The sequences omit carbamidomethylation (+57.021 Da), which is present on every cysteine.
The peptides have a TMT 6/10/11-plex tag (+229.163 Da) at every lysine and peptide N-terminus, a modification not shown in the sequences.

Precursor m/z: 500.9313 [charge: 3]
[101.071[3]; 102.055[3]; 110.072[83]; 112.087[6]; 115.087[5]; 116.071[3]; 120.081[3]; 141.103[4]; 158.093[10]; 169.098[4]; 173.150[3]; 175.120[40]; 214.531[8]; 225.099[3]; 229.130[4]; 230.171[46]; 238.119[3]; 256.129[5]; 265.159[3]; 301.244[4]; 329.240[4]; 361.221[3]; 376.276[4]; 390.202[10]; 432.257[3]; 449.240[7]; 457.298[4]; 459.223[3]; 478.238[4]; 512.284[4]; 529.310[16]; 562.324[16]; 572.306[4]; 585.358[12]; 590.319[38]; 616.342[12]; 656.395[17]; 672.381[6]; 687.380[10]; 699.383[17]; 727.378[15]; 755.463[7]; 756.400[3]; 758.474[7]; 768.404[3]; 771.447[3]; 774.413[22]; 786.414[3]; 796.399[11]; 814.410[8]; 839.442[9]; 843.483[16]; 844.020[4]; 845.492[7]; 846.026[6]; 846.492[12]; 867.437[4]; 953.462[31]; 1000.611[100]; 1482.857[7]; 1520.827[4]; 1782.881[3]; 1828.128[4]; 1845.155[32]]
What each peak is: y1 = 175.120 | y3 = 361.221 | y4 = 432.257 | y5 = 529.310 | y5 2+ = 265.159 | y6 = 616.342 | y7 = 687.380 | y8 = 774.413 | b1 = 390.202 | b3 = 590.319 | b4 = 727.378 | b5 = 814.410 | y1-NH3 = 158.093 | y5-NH3 = 512.284 | y8-H2O = 756.400 | b2-H2O = 459.223 | b3-H2O = 572.306 | b5-H2O = 796.399 | b6-H2O = 867.437 | a2 = 449.240 | a3 = 562.324 | a4 = 699.383 | a5 = 786.414 | internal PA-CO = 141.103 | internal PA = 169.098 | internal HS = 225.099 | internal ASP-H2O = 238.119 | internal ASP = 256.129 | Imm-H = 110.072 | Imm-R-NH3 = 112.087 | whole tag = 230.171
Rank 1: CSLHSASPASVR, firm
Modified residues: only the fixed ones | Monoisotopic mass: 1499.7718 Da | Error: +0.2 ppm | Intensity explained: 55% | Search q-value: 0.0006 | Source protein: NHS-like protein 3 (NHSL3, Q9P206) | Organism: Homo sapiens | Order not fixed by the main ion series: S2-L3, S10-V11

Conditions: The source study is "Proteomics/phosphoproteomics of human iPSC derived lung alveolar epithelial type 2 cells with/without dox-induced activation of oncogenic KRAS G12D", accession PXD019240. Biological source: Homo sapiens. Digest: trypsin. Source instrument: Q Exactive HF-X. The peak lists were processed by MaxQuant, which moves fragments of known charge to their 1+ m/z.